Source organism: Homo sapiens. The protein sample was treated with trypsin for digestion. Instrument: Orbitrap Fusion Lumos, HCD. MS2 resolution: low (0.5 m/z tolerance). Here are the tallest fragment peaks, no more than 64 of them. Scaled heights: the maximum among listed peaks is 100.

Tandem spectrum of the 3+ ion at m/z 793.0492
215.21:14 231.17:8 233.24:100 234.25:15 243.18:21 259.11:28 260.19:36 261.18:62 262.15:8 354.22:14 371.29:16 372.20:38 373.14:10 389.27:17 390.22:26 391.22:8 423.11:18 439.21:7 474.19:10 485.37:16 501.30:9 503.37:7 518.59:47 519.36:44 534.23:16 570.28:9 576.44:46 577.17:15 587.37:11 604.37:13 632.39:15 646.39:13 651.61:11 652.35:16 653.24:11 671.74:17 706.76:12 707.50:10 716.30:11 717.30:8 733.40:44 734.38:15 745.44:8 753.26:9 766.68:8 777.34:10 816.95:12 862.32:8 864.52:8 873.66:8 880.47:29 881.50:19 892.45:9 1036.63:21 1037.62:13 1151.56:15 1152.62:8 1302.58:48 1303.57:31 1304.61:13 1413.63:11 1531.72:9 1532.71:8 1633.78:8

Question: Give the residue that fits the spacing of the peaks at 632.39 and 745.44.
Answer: With a residue mass of 113.08, leucine or isoleucine (L/I) matches the gap of 113.05.

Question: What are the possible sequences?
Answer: FLEELLTTQC[Trioxidation]DRFSQEEIK
Estimated probability: 90%

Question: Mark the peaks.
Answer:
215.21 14 none
231.17 8 none
233.24 100 a2
234.25 15 none
243.18 21 b2-18 or y2-17
259.11 28 none
260.19 36 y2
261.18 62 b2
262.15 8 none
354.22 14 none
371.29 16 y3-18
372.20 38 b3-18 or y3-17
373.14 10 none
389.27 17 y3
390.22 26 b3
391.22 8 b3+i
423.11 18 none
439.21 7 none
474.19 10 none
485.37 16 none
501.30 9 b4-18 or y4-17
503.37 7 none
518.59 47 none
519.36 44 none
534.23 16 none
570.28 9 none
576.44 46 y9^2
577.17 15 none
587.37 11 none
604.37 13 a5
632.39 15 b5
646.39 13 y5
651.61 11 y10^2
652.35 16 none
653.24 11 none
671.74 17 b11^2
706.76 12 none
707.50 10 none
716.30 11 y11^2 or y6-17
717.30 8 none
733.40 44 y6
734.38 15 y6+i
745.44 8 b6
753.26 9 none
766.68 8 y12^2
777.34 10 none
816.95 12 y13^2
862.32 8 y7-18
864.52 8 y14-18^2
873.66 8 y14^2
880.47 29 y7
881.50 19 y7+i
892.45 9 none
1036.63 21 y8
1037.62 13 y8+i
1151.56 15 y9
1152.62 8 y9+i
1302.58 48 y10
1303.57 31 y10+i
1304.61 13 none
1413.63 11 y11-17
1531.72 9 y12
1532.71 8 y12+i
1633.78 8 none

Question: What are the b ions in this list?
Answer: b2, b3, b5, b6 and b11.